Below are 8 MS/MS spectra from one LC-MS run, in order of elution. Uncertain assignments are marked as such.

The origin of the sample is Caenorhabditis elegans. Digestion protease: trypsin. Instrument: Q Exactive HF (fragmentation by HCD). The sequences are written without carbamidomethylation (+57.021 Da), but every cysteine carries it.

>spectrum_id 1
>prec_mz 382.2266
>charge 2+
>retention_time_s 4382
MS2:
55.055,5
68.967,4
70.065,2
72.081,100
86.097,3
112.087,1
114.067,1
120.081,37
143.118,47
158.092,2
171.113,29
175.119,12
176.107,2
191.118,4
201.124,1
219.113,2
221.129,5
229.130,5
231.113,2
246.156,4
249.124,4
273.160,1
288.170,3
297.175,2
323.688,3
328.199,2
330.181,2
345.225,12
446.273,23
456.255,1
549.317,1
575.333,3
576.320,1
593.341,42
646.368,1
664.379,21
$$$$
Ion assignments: V immonium (72.081), R-NH3 immonium (112.087), F immonium (120.081), a2 (143.118), y1-NH3 (158.092), b2 (171.113), y1 (175.119), AF-CO internal (191.118), TV internal (201.124), AF internal (219.113), FT-CO internal (221.129), y2-NH3 (229.130), FT-H2O internal (231.113), y2 (246.156), FT internal (249.124), y5-H2O++ (288.170), y5++ (297.175), y6-H2O++ (323.688), y3-NH3 (328.199), y3 (345.225), y4 (446.273), y5-H2O (575.333), y5-NH3 (576.320), y5 (593.341), y6-H2O (646.368), y6 (664.379)
Sequences that fit:
#1 VAFTVAR - confident
Molecular formula: C35H58N10O9
Matched intensity: 94%

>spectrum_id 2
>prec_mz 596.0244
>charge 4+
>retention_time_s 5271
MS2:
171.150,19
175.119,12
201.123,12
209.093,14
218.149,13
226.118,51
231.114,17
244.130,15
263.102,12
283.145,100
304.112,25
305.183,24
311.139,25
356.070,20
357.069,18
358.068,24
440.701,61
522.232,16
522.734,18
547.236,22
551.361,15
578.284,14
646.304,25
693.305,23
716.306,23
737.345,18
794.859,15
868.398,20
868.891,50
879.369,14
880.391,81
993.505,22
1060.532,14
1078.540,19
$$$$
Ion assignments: y2-NH3 (201.123), y2 (218.149), b2-H2O (226.118), b2 (244.130), TSD internal (304.112), y3 (305.183), b5 (547.236), y6 (578.284), b6 (646.304), y7 (693.305), y14++ (737.345), y15++ (794.859), y16++ (868.398), y9 (879.369)
Sequences that fit:
#1 DKTSDVFDSLKEHGEDASDSAK - fairly confident
Molecular formula: C98H153N27O42
Matched intensity: 33%

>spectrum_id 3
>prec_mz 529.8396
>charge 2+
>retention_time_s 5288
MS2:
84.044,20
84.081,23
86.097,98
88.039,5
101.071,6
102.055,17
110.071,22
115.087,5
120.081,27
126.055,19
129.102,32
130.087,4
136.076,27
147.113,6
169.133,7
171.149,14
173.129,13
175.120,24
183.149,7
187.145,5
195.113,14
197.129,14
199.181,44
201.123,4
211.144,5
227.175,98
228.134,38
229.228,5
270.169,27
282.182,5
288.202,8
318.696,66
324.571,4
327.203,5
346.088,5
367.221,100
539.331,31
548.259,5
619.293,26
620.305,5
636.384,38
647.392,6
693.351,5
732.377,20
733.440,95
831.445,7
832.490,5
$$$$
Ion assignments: L/I immonium (86.097), VP-CO internal (169.133), y1 (175.120), PP internal (195.113), VP internal (197.129), a2 (199.181), b2 (227.175), y5++ (270.169), y6++ (318.696), y7++ (367.221), y5 (539.331), y6 (636.384), y7 (733.440)
Sequences that fit:
#1 LLVPPPPVAR - confident
Molecular formula: C51H87N13O11
Matched intensity: 62%

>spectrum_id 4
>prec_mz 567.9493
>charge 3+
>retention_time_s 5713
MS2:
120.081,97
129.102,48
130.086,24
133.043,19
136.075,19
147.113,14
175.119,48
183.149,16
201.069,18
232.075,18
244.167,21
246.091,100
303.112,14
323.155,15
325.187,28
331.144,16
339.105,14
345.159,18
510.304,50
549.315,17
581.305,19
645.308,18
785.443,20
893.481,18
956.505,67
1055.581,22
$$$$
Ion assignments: F immonium (120.081), C(cam) immonium (133.043), y1 (175.119), AC internal (232.075), b2 (246.091), ACA internal (303.112), VAC internal (331.144), b3 (345.159), y4 (549.315), y6 (785.443), y8 (956.505), y9 (1055.581)
Sequences that fit:
#1 MNVACAVGNHVQVFR - confident
Molecular formula: C72H116N24O20S2
Matched intensity: 59%

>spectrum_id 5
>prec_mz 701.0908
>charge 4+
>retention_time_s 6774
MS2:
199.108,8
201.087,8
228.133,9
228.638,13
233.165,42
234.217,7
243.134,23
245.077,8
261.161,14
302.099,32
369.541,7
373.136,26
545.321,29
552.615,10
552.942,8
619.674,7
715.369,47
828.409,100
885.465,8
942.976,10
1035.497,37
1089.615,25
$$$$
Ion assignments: AE internal (201.087), QV internal (228.133), a2 (233.165), DE internal (245.077), b2 (261.161), GED internal (302.099), DEQ internal (373.136), y14+++ (552.615), y12++ (715.369), y14++ (828.409), y18++ (1035.497)
Sequences that fit:
#1 FLDEQVGEDLPEPVRAEMDAQEKR - tentative

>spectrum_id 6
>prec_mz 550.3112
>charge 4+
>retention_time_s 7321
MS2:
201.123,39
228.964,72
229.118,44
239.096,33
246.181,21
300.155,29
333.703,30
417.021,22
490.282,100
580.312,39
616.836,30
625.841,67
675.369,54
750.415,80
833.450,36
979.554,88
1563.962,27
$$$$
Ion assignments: VE-CO internal (201.123), VE internal (229.118), y2 (246.181), VEA internal (300.155), y8++ (490.282), b5 (580.312), y11-H2O++ (616.836), y11++ (625.841), y12++ (675.369), b7 (750.415), y8 (979.554)
Sequences that fit:
#1 LLHDTIGVVEAAPFKDVFVK - fairly confident
Molecular formula: C104H164N24O28
Matched intensity: 73%

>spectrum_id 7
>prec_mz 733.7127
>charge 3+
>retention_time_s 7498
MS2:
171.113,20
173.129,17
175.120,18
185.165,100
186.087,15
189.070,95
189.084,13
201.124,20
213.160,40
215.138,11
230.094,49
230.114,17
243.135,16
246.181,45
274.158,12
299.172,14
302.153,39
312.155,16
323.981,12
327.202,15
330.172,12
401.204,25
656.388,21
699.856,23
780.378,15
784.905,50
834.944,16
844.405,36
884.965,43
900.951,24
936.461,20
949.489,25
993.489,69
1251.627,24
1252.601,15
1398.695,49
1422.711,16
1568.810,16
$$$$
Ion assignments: b2 (189.070), y2 (246.181), a3 (274.158), b3 (302.153), GIET internal (401.204), y12++ (699.856), y14++ (784.905), y16++ (884.965), y17++ (949.489), y11 (1251.627), y12 (1398.695), y14 (1568.810)
Sequences that fit:
#1 MGIETVAVFSDADRNSLFVK - fairly confident
Molecular formula: C97H155N25O31S
Matched intensity: 41%

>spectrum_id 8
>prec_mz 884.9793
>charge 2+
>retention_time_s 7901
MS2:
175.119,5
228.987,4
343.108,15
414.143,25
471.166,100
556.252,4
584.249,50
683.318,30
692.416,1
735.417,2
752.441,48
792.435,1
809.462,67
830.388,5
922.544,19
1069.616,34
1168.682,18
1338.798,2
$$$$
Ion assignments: y1 (175.119), b3-NH3 (343.108), b4-NH3 (414.143), b5-NH3 (471.166), b6-NH3 (584.249), b7-NH3 (683.318), y7-NH3 (735.417), y7 (752.441), y8-NH3 (792.435), y8 (809.462), b8-NH3 (830.388), y9 (922.544), y10 (1069.616), y11 (1168.682), y13 (1338.798)
Sequences that fit:
#1 CAQAGLVFIGPPAQAIR - fairly confident
Molecular formula: C79H129N23O21S
Matched intensity: 98%